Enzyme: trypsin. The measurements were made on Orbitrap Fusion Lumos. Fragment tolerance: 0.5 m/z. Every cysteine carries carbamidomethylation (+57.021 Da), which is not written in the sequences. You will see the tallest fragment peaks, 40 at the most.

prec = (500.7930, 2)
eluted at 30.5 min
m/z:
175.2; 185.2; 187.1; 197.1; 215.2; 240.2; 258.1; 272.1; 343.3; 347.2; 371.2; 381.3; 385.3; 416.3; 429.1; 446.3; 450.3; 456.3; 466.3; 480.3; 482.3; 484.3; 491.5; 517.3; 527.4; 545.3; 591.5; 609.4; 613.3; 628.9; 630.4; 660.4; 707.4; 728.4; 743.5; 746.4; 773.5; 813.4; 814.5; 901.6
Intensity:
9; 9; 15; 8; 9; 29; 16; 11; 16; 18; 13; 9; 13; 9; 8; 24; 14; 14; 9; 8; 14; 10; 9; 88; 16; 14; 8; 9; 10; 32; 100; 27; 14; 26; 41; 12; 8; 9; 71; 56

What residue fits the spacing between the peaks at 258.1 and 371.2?
The gap comes to 113.1. The residue that fits is leucine or isoleucine (L/I), residue mass 113.1.

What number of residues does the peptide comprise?
Peptide length = 10 residues.

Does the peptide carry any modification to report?
No, there is none to report.

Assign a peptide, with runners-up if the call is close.
* VSALLAVGDR (0.99)

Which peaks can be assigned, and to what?
y1 175.2 | y3 347.2 | y4 446.3 | y5 517.3 | y6 630.4 | y7 743.5 | y8 814.5 | y9 901.6 | b2 187.1 | b3 258.1 | b4 371.2 | b5 484.3 | y2-18 272.1 | y4-17 429.1 | y6-17 613.3 | b3-18 240.2 | b5-18 466.3 | a4 343.3 | a5 456.3 | a6 527.4

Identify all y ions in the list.
y1, y3, y4, y5, y6, y7, y8 and y9.

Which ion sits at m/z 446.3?
m/z 446.3: y4, the last 4 residues (VGDR), charge 1+.

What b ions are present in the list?
b2, b3, b4 and b5.